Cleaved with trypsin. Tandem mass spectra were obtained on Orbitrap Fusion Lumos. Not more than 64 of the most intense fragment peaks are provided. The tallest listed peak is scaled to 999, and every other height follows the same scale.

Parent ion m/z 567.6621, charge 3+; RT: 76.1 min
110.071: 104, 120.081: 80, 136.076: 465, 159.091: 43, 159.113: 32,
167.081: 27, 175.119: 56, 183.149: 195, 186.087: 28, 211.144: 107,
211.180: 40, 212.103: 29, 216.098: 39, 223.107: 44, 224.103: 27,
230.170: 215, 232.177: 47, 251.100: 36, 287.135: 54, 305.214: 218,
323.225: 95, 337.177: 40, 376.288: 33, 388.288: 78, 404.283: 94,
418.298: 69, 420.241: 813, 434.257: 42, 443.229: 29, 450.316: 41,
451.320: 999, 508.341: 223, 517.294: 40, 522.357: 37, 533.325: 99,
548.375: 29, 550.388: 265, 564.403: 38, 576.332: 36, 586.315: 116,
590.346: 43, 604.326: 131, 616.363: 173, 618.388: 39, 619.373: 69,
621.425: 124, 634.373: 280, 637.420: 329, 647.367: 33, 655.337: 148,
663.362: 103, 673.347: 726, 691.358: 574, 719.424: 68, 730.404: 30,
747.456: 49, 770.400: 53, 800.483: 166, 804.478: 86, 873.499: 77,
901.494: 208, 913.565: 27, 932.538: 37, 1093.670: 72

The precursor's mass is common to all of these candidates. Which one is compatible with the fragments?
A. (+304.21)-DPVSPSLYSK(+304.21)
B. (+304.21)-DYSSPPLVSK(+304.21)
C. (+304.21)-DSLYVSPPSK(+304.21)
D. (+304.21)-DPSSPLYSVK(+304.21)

D ((+304.21)-DPSSPLYSVK(+304.21)). Matched fragment ions of the b and y series: 4 for A, 3 for B, 2 for C and 10 for D.

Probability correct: 0.99
Assignments:
451.320,y1
420.241,b1
673.347,b4-H2O
691.358,b4
136.076,imm. Y
637.420,y3
550.388,y2
305.214,tag ion
901.494,b6
183.149,internal PL-CO
800.483,y4
604.326,b3
586.315,b3-H2O
211.144,internal PL
663.362,a4
873.499,a6
770.400,b5-H2O
223.107,internal YS-CO
517.294,b2
576.332,a3
251.100,internal YS
913.565,y5